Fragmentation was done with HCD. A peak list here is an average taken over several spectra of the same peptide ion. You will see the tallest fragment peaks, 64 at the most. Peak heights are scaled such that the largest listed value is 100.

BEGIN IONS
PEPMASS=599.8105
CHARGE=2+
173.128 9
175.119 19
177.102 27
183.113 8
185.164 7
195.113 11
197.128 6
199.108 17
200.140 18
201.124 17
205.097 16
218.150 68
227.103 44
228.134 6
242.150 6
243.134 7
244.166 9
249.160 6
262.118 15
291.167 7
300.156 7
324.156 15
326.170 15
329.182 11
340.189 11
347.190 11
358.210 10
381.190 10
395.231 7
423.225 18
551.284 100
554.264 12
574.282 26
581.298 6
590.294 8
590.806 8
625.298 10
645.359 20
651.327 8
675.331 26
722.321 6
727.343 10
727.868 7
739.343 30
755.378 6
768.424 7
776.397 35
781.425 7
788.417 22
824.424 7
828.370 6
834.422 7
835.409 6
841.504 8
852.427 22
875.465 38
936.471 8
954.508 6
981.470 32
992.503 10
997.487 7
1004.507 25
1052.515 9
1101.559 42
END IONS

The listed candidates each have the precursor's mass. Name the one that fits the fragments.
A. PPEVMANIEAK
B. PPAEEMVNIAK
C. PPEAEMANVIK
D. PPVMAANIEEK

A fits best. How many b and y ions match? 17 for A, 7 for B, 7 for C and 5 for D.

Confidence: 99%
Fragment matches: y_10 2+ (551.284), y_2 (218.150), int PE (227.103), y_10 (1101.559), y_8 (875.465), y_7 (776.397), b_9 (981.470), b_7 (739.343), b_2-H2O (177.102), y_9 (1004.507), b_8 (852.427), y_6 (645.359), y_2-H2O (200.140), b_4 (423.225), int PE-CO (199.108), y_2-NH3 (201.124), int PEV (326.170), b_3 (324.156), b_5 (554.264), y_3-H2O (329.182), y_3 (347.190), b_2 (195.113), b_6 (625.298), b_10 (1052.515), p-H2O 2+ (590.806), a_4 (395.231), b_8-H2O (834.422), a_8 (824.424), int IE (243.134), b_8-NH3 (835.409), b_7-NH3 (722.321), int NI (228.134)